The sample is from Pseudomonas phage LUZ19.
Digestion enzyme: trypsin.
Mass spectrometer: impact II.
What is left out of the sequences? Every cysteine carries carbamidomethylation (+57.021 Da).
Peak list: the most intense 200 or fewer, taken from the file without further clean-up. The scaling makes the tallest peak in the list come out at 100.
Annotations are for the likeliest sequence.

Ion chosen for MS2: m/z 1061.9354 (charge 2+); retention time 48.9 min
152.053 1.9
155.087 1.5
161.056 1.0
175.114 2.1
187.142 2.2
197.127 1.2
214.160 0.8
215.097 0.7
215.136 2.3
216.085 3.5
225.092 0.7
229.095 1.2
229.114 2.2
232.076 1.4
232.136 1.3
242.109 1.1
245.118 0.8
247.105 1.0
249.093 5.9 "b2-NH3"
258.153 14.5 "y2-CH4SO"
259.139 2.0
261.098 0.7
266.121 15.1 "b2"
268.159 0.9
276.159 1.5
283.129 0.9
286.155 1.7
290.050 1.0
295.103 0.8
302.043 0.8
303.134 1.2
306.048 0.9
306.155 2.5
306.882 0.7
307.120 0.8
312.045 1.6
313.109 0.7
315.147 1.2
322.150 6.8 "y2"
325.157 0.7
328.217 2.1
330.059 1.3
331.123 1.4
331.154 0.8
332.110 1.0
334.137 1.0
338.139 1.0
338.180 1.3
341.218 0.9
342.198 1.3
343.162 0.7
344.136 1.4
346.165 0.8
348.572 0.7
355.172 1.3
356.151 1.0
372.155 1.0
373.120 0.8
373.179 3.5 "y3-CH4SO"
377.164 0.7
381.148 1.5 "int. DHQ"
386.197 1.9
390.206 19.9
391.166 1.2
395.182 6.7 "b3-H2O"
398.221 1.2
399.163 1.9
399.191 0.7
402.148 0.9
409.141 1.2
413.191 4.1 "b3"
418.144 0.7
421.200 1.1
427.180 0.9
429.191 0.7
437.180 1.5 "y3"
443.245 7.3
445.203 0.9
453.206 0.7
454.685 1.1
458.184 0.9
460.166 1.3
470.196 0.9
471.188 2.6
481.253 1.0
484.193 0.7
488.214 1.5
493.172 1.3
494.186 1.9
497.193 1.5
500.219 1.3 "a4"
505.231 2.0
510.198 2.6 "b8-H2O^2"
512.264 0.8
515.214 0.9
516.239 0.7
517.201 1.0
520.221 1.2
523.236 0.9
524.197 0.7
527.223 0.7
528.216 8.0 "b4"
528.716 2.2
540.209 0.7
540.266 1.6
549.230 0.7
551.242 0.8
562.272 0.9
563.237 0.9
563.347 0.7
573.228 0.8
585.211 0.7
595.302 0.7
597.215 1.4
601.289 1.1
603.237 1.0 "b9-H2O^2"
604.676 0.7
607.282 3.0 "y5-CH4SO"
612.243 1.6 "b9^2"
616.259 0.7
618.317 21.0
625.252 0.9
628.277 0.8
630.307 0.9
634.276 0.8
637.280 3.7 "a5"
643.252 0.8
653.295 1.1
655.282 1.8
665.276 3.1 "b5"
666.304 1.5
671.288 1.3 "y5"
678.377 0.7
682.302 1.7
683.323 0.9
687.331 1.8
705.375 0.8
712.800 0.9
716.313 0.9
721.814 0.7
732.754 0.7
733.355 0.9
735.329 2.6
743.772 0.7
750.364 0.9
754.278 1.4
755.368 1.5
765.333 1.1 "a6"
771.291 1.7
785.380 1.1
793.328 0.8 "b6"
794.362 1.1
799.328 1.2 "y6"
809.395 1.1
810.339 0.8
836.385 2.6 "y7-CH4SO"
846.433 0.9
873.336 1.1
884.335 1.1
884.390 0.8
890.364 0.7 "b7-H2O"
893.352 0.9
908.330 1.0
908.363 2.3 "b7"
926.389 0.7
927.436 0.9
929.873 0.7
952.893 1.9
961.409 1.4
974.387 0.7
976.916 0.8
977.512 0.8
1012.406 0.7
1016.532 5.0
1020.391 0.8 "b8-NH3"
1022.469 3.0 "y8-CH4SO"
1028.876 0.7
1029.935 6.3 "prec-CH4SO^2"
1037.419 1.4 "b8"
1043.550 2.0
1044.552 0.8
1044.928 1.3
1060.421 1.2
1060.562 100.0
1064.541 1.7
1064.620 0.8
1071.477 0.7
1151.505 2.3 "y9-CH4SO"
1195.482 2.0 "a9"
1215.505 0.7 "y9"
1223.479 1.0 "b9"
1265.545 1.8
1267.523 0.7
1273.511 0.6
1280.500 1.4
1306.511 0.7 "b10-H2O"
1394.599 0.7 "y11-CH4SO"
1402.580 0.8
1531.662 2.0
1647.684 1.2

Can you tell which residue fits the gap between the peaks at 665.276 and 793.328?
The residue matching the gap of 128.052 is glutamine (Q), residue mass 128.059.

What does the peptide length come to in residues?
Length: 16 residues.

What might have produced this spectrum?
HQFDHQDEWTQSFDM[Oxidation]R
Confidence: 99%
Other possibilities: -

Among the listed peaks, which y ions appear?
y2, y3, y5, y6 and y9.